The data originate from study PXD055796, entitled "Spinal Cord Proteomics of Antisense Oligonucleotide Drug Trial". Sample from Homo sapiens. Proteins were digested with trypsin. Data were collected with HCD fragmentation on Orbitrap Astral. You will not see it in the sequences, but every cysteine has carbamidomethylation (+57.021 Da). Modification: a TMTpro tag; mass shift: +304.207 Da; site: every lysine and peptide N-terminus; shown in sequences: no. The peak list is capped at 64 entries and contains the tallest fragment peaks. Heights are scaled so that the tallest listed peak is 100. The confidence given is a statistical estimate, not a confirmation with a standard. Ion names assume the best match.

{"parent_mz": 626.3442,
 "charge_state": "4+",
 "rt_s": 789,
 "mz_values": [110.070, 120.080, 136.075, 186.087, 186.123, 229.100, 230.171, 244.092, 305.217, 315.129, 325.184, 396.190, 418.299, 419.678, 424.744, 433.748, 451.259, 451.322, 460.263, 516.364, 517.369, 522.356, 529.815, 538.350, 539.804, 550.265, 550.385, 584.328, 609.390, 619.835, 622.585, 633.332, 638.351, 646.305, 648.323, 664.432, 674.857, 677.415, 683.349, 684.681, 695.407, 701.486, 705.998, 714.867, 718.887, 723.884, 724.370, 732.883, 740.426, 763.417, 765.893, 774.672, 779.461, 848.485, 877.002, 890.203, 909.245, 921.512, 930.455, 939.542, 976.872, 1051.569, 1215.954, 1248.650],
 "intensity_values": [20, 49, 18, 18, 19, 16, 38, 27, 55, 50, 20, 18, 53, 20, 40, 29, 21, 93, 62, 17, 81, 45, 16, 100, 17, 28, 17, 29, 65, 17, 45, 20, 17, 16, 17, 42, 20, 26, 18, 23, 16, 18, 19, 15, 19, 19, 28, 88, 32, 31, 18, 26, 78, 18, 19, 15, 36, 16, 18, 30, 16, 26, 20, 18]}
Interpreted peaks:
120.080  F immonium
315.129  internal DQA
418.299  b1
451.322  y1
517.369  b2
538.350  y2
609.390  y3
664.432  b3
740.426  y4
779.461  b4
848.485  b5-H2O
921.512  y7-H2O
939.542  y7
1051.569  b7
1248.650  b9-NH3
Putative IDs:
1. IVFDSANVDQAVAGAMASK (prob. 99%)
Modified residues: only the fixed ones
Error: +1.3 ppm
Explained intensity: 38%
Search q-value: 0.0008
Organism: Homo sapiens
Measured neutral mass: 2501.348 Da
Residues whose order the peaks leave open: S5-N7, V8-V12, A13-A15